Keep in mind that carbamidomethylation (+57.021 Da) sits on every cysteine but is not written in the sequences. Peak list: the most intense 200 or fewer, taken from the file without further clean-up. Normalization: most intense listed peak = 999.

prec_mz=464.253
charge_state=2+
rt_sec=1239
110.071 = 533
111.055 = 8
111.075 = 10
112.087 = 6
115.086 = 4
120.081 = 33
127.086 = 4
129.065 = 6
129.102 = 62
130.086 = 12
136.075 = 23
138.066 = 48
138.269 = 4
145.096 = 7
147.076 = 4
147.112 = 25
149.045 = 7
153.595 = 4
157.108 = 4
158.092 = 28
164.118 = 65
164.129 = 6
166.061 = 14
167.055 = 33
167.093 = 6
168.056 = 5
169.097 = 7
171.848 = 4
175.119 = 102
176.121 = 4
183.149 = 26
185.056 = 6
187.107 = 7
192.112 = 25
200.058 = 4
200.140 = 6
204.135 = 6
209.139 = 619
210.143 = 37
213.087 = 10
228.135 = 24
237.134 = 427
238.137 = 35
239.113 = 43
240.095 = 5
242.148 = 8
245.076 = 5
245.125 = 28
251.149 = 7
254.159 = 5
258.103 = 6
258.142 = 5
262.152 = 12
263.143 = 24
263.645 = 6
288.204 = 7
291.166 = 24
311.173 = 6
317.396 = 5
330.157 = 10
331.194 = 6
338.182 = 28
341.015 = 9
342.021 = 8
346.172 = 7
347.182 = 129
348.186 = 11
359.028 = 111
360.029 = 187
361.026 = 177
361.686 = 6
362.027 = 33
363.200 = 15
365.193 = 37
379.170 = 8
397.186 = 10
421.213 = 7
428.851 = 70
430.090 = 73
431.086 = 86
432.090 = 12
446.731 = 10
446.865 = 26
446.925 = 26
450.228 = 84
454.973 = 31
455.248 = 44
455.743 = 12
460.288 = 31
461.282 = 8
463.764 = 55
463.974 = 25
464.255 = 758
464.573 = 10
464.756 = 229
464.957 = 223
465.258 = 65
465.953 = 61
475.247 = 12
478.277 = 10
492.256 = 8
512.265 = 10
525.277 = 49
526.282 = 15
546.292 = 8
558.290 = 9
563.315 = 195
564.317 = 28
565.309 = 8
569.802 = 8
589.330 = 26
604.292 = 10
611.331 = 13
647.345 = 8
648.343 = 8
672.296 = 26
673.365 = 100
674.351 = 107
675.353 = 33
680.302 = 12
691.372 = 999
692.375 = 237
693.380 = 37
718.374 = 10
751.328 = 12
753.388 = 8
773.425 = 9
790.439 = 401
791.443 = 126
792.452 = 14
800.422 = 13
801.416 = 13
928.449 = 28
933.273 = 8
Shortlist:
#1 HVQLSTSR: 99%
Modified residues: none | Backbone bonds with an ion: 7 of 7 | Neutral mass: 926.491 Da | Order taken from the database: none
Peak assignments:
| m/z | ion |
|---|---|
| 175.119 | y(1) |
| 262.152 | y(2) |
| 363.200 | y(3) |
| 450.228 | y(4) |
| 563.315 | y(5) |
| 691.372 | y(6) |
| 790.439 | y(7) |
| 237.134 | b(2) |
| 365.193 | b(3) |
| 478.277 | b(4) |
| 565.309 | b(5) |
| 753.388 | b(7) |
| 157.108 | y(1)-H2O |
| 158.092 | y(1)-NH3 |
| 245.125 | y(2)-NH3 |
| 346.172 | y(3)-NH3 |
| 546.292 | y(5)-NH3 |
| 673.365 | y(6)-H2O |
| 674.351 | y(6)-NH3 |
| 347.182 | b(3)-H2O |
| 209.139 | a(2) |
| 455.248 | prec-H2O^2 |
| 455.743 | prec-NH3^2 |
| 464.255 | prec^2 |
| 200.140 | internal VQ-CO |
| 228.135 | internal VQ |
| 242.148 | internal QL |
| 110.071 | immonium H |
| 112.087 | immonium R-NH3 |
| 111.075 | immonium H iso1 |
| 176.121 | y(1) iso1 |
| 210.143 | a(2) iso1 |
| 238.137 | b(2) iso1 |
| 348.186 | b(3)-H2O iso1 |
| 464.756 | prec^2 iso1 |
| 465.258 | prec^2 iso2 |
| 564.317 | y(5) iso1 |
| 675.353 | y(6)-NH3 iso1 |
| 692.375 | y(6) iso1 |
| 693.380 | y(6) iso2 |
| 791.443 | y(7) iso1 |
| 792.452 | y(7) iso2 |

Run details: This sample is of Homo sapiens origin. Spectra were acquired by HCD fragmentation.